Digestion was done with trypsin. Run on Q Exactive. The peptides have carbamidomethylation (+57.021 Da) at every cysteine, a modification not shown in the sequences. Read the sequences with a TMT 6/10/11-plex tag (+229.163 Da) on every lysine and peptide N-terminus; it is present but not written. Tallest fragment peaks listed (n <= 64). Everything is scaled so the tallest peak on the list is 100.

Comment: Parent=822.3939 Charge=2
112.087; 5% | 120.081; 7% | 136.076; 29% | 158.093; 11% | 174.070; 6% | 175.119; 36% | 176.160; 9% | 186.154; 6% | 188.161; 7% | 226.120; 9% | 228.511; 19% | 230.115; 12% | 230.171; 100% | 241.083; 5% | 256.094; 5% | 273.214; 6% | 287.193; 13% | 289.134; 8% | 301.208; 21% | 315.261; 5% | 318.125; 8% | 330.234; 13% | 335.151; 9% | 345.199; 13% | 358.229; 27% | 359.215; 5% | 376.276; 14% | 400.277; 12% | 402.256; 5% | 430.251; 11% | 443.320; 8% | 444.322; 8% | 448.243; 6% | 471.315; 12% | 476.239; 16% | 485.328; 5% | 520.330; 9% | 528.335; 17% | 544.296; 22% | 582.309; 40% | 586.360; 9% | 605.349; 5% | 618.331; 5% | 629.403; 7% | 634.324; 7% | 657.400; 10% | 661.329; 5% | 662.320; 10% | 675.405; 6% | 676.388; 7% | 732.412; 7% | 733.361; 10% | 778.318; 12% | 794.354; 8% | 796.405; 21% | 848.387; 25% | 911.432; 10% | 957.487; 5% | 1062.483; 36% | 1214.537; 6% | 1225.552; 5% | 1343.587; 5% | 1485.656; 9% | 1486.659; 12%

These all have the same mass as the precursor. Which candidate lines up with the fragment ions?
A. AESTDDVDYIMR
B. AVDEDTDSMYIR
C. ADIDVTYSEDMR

Answer A: AESTDDVDYIMR. Number of matched b and y ions: 13 for A, 6 for B and 3 for C.

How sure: 99%
Fragment assignments:
Imm-R-NH3: 112.09
Imm-Y: 136.08
y1-NH3: 158.09
y1: 175.12
tag ion: 230.17
a1: 273.21
y2-NH3: 289.13
b1: 301.21
a2: 402.26
b2: 430.25
y4: 582.31
b4: 618.33
b5: 733.36
y6: 796.41
b6: 848.39
y7: 911.43
b8: 1062.48
y10: 1214.54
b9: 1225.55
y11: 1343.59